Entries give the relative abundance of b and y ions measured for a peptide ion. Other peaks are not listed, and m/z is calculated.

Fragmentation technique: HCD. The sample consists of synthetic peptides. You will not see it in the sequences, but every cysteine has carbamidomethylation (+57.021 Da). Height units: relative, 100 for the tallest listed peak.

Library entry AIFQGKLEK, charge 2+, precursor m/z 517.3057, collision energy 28
BEGIN PEAKS
1. picco 425.245 int. 100 y7++
2. picco 849.483 int. 68 y7+
3. picco 185.128 int. 39 b2+
4. picco 574.356 int. 34 y5+
5. picco 702.414 int. 19 y6+
6. picco 481.787 int. 16 y8++
7. picco 147.113 int. 12 y1+
8. picco 332.197 int. 6 b3+
9. picco 389.239 int. 5 y3+
10. picco 887.499 int. 5 b8+
11. picco 351.711 int. 3 y6++
12. picco 460.255 int. 2 b4+
13. picco 758.456 int. 2 b7+
END PEAKS

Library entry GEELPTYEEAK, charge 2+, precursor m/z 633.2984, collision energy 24
BEGIN PEAKS
1. picco 837.399 int. 100 y7+
2. picco 316.114 int. 51 b3+
3. picco 187.071 int. 29 b2+
4. picco 419.203 int. 15 y7++
5. picco 429.198 int. 15 b4+
6. picco 950.483 int. 10 y8+
7. picco 1079.526 int. 7 y9+
8. picco 475.745 int. 3 y8++
9. picco 740.346 int. 3 y6+
10. picco 476.235 int. 2 y4+
11. picco 639.298 int. 2 y5+
12. picco 218.150 int. 1 y2+
END PEAKS

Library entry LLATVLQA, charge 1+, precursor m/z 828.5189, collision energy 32
BEGIN PEAKS
1. picco 227.175 int. 100 b2+
2. picco 498.329 int. 82 b5+
3. picco 399.260 int. 79 b4+
4. picco 298.213 int. 51 b3+
5. picco 218.114 int. 42 y2+
6. picco 331.198 int. 26 y3+
7. picco 611.413 int. 12 b6+
END PEAKS

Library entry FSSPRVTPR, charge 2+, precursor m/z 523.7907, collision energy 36
BEGIN PEAKS
1. picco 175.119 int. 100 y1+
2. picco 363.224 int. 58 y6++
3. picco 472.288 int. 58 y4+
4. picco 235.108 int. 50 b2+
5. picco 775.410 int. 50 b7+
6. picco 272.172 int. 42 y2+
7. picco 373.219 int. 25 y3+
8. picco 406.741 int. 25 y7++
9. picco 450.257 int. 25 y8++
10. picco 575.294 int. 25 b5+
11. picco 872.462 int. 8 b8+
END PEAKS

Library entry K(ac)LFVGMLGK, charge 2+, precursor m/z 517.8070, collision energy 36
BEGIN PEAKS
1. picco 751.417 int. 100 y7+
2. picco 505.280 int. 62 y5+
3. picco 204.134 int. 51 y2+
4. picco 317.218 int. 50 y3+
5. picco 284.197 int. 46 b2+
6. picco 604.349 int. 40 y6+
7. picco 431.265 int. 31 b3+
8. picco 864.501 int. 25 y8+
9. picco 147.113 int. 14 y1+
10. picco 448.259 int. 13 y4+
11. picco 587.355 int. 3 b5+
12. picco 718.396 int. 2 b6+
END PEAKS

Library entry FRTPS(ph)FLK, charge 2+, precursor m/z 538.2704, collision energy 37
BEGIN PEAKS
1. picco 147.113 int. 100 y1+
2. picco 260.197 int. 27 y2+
3. picco 405.224 int. 14 b3+
4. picco 304.177 int. 13 b2+
5. picco 407.265 int. 3 y3+
END PEAKS

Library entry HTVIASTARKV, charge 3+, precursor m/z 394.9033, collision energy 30
BEGIN PEAKS
1. picco 732.436 int. 100 y7+
2. picco 239.114 int. 98 b2+
3. picco 661.399 int. 78 y6+
4. picco 338.182 int. 65 b3+
5. picco 523.322 int. 56 y10++
6. picco 451.266 int. 53 b4+
7. picco 845.520 int. 42 y8+
8. picco 423.264 int. 31 y8++
9. picco 574.367 int. 26 y5+
10. picco 366.722 int. 17 y7++
11. picco 472.798 int. 14 y9++
12. picco 331.203 int. 12 y6++
13. picco 522.303 int. 11 b5+
14. picco 944.589 int. 6 y9+
15. picco 287.687 int. 4 y5++
END PEAKS

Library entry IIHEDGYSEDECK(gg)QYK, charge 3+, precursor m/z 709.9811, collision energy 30
BEGIN PEAKS
1. picco 840.403 int. 100 y5+
2. picco 951.384 int. 86 y14++
3. picco 147.113 int. 77 y1+
4. picco 828.389 int. 77 b7+
5. picco 310.176 int. 73 y2+
6. picco 1084.473 int. 67 y7+
7. picco 364.234 int. 58 b3+
8. picco 680.373 int. 58 y4+
9. picco 969.446 int. 52 y6+
10. picco 438.235 int. 41 y3+
11. picco 915.421 int. 41 b8+
12. picco 665.325 int. 39 b6+
13. picco 1159.490 int. 26 b10+
14. picco 420.705 int. 24 y5++
15. picco 580.249 int. 24 b10++
16. picco 608.304 int. 24 b5+
17. picco 542.740 int. 22 y7++
18. picco 1044.463 int. 19 b9+
19. picco 1213.515 int. 18 y8+
20. picco 227.175 int. 16 b2+
21. picco 493.277 int. 16 b4+
22. picco 1007.926 int. 16 y15++
23. picco 1300.547 int. 16 y9+
24. picco 650.777 int. 15 y9++
25. picco 1288.533 int. 13 b11+
26. picco 882.854 int. 11 y13++
27. picco 485.227 int. 9 y6++
28. picco 458.214 int. 8 b8++
29. picco 607.261 int. 8 y8++
30. picco 845.854 int. 8 b13++
31. picco 1448.563 int. 7 b12+
END PEAKS